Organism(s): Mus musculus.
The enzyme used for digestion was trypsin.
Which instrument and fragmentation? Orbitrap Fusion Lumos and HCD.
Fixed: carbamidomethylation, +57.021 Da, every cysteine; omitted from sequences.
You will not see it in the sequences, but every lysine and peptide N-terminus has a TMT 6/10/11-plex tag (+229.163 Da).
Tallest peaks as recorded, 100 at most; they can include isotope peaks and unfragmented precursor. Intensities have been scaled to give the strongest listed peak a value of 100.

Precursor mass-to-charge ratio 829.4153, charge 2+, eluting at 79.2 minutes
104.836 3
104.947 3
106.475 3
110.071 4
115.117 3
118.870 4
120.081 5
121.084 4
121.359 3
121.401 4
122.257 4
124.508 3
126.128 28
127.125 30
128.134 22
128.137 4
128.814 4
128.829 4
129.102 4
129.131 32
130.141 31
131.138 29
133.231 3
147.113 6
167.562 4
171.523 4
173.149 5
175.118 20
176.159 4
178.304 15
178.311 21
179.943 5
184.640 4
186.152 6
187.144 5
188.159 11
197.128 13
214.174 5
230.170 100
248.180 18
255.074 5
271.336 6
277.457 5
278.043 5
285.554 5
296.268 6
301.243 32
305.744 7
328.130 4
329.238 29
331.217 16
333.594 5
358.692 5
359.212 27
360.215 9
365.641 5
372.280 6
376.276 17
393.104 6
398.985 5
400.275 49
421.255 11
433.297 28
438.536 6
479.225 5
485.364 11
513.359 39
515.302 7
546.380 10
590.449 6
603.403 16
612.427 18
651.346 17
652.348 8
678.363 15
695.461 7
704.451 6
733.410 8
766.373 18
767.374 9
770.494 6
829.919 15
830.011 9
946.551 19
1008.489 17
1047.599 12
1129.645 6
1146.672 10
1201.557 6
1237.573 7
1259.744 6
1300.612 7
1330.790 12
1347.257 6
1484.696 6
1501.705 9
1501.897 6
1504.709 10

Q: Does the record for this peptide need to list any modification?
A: No, there is none to report.

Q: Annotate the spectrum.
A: 175.118 is y1 +R, 421.255 is y3 +FV, 651.346 is y5 +TE, 766.373 is y6 +D, 359.212 is b1 +E, 515.302 is b3 +VG, 678.363 is b4 +Y, 1237.573 is b9, 331.217 is a1, 120.081 is imm F, 230.170 is tag ion, 126.128 is reporter ion, 127.125 is reporter ion, 128.134 is reporter ion, 128.137 is reporter ion, 129.131 is reporter ion, 130.141 is reporter ion, 131.138 is reporter ion, 360.215 is b1 M+1, 652.348 is y5 M+1, 767.374 is y6 M+1

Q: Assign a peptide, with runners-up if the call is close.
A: EVGYVDDTEFVR, very high

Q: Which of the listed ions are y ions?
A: y1, y3, y5 and y6.

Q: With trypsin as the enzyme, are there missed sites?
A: None were missed.